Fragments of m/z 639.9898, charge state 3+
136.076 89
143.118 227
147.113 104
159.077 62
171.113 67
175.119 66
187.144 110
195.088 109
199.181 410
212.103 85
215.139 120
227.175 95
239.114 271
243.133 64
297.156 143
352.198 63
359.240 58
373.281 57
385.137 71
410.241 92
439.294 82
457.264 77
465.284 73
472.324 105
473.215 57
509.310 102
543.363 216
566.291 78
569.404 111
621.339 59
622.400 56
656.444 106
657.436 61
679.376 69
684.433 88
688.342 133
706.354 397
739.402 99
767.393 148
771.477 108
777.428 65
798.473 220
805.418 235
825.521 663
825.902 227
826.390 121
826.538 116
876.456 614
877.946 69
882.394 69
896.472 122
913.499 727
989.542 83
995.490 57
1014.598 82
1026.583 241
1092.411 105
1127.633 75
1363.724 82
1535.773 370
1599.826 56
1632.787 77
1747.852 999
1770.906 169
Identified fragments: {"imm Y": 136.076, "a2": 143.118, "b2": 171.113, "y1": 175.119, "y3": 359.240, "internal-PDGD": 385.137, "y4": 472.324, "y5": 543.363, "y6": 656.444, "y7": 771.477, "y14++": 825.902, "y9": 1014.598, "y11": 1363.724, "y13": 1535.773, "y14-H2O": 1632.787, "y15": 1747.852}
First choice: AVPDGDE(+57.02)YDKDIALAIR
How sure: 0.40
Alternative assignments: AVPDGD(+57.02)EYDKDIALAIR (prob. 0.10); AVPD(+57.02)GDEYDKDIALAIR (prob. 0.10)
The site of the modification is ambiguous.
Neutral mass: 1916.948 Da

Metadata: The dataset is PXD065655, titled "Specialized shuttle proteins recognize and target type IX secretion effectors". Species of origin: Flavobacterium johnsoniae. Recorded for this sample: strain: CJ1827 (streptomycin-resistant derivative of ATCC 17061); material: cell lysate; medium: Casitone Yeast Extract (CYE); extract: anti-GFP co-immunoprecipitation after DSSO cross-linking. The proteins were cleaved with trypsin. Recorded on Q Exactive Plus. Peaks come from MaxQuant's processed lists, in which most multiply charged fragments are given as 1+.